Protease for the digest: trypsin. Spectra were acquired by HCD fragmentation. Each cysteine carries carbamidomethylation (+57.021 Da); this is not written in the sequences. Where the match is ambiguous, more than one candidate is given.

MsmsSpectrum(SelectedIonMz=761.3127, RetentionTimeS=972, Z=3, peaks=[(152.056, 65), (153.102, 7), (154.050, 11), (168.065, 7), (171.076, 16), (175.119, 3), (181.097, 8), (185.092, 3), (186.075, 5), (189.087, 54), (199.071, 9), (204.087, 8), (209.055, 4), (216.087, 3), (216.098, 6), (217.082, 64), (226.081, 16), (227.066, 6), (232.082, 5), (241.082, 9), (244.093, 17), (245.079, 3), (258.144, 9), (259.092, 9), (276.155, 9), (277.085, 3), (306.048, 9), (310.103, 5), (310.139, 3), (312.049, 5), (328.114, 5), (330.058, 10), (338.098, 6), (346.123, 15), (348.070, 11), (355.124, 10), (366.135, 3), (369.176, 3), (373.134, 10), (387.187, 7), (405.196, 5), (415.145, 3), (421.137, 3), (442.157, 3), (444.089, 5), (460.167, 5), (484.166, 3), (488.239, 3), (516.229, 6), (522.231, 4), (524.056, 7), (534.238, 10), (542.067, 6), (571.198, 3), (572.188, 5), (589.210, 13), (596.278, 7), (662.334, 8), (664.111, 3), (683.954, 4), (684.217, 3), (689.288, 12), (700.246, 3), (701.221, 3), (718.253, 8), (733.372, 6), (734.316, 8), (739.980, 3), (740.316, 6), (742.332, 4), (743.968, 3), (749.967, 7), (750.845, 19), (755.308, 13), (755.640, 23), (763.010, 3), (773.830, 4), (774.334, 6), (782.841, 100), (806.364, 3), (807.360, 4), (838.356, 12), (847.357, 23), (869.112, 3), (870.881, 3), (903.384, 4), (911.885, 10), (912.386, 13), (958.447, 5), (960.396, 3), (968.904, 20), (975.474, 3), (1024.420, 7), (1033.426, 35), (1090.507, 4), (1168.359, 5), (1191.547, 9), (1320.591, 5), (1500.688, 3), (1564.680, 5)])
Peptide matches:
- SEENEEPM(ox)ETDQNAKEEEK (confidence 99%)
Modified residues: oxidation on M8 | Elemental formula: C89H140N24O44S | Theoretical neutral mass: 2280.9176 Da | Error: -0.6 ppm | Intensity explained: 71% | Cleavages seen: 15 of 18 | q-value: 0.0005 | Measured neutral mass: 2280.916 Da
Peak identities: 276.155 = y2 | 405.196 = y3 | 534.238 = y4 | 662.334 = y5 | 733.372 = y6 | 975.474 = y8 | 488.239 = y8++ | 1090.507 = y9 | 1191.547 = y10 | 596.278 = y10++ | 1320.591 = y11 | 734.316 = y12++ | 1564.680 = y13 | 782.841 = y13++ | 847.357 = y14++ | 911.885 = y15++ | 968.904 = y16++ | 1033.426 = y17++ | 689.288 = y17+++ | 217.082 = b2 | 346.123 = b3 | 460.167 = b4 | 589.210 = b5 | 718.253 = b6 | 258.144 = y2-H2O | 387.187 = y3-H2O | 516.229 = y4-H2O | 958.447 = y8-NH3 | 1500.688 = y13-CH4SO | 750.845 = y13-CH4SO++ | 773.830 = y13-H2O++ | 774.334 = y13-NH3++ | 838.356 = y14-H2O++ | 960.396 = y16-NH3++ | 1024.420 = y17-H2O++ | 199.071 = b2-H2O | 328.114 = b3-H2O | 442.157 = b4-H2O | 571.198 = b5-H2O | 572.188 = b5-NH3 | 700.246 = b6-H2O | 701.221 = b6-NH3 | 189.087 = a2 | 739.980 = parent-CH4SO+++ | 755.308 = parent-H2O+++ | 755.640 = parent-NH3+++ | 216.098 = int(EN-CO) | 226.081 = int(EN-H2O) | 241.082 = int(EE-H2O) | 244.093 = int(EN) | 259.092 = int(EE) | 277.085 = int(M(ox)E) | 355.124 = int(EEN-H2O) | 373.134 = int(EEN) | 740.316 = parent-CH4SO+++ 13C | 912.386 = y15++ 13C